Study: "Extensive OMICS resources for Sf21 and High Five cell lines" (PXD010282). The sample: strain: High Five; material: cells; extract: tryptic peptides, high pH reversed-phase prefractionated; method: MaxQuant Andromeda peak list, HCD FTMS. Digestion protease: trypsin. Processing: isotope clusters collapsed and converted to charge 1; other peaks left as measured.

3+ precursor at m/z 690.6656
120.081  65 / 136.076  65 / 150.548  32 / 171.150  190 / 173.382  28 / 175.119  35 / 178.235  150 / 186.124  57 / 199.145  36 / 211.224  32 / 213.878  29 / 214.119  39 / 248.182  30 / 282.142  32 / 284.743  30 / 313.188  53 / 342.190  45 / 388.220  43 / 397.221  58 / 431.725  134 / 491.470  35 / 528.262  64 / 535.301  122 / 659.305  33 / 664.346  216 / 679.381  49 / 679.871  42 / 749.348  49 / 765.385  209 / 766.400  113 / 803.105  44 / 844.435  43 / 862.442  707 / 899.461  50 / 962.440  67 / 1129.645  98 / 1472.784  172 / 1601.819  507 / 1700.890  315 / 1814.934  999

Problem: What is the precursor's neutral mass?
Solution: M = (m/z − 1.00728) × 3 = 2068.975 Da.

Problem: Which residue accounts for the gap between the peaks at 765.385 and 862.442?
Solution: Delta = 97.057; match: proline (P) (residue mass 97.053).

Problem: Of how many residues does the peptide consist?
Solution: Residue count: 17.

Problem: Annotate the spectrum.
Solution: 120.081 imm. F | 136.076 imm. Y | 175.119 y1+ | 342.190 b3+ | 397.221 int(PIW) | 431.725 y7++ | 528.262 b4+ | 535.301 y4+ | 659.305 b5+ | 664.346 y5+ | 765.385 y6+ | 844.435 y7-H2O+ | 862.442 y7+ | 962.440 b8-H2O+

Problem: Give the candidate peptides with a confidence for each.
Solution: MPIWMYGTLDPTEVNFR (confidence 99%)

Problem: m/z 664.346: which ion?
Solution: Peak at m/z 664.346, assigned y5+: the last 5 residues (EVNFR), charge 1+.

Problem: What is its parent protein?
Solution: Protein yellow (LOC113498622, A0A7E5W1J7, Trichoplusia ni), residues 372 to 388.

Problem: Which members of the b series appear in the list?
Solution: b3, b4 and b5.

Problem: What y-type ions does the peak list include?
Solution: y1, y4, y5, y6 and y7.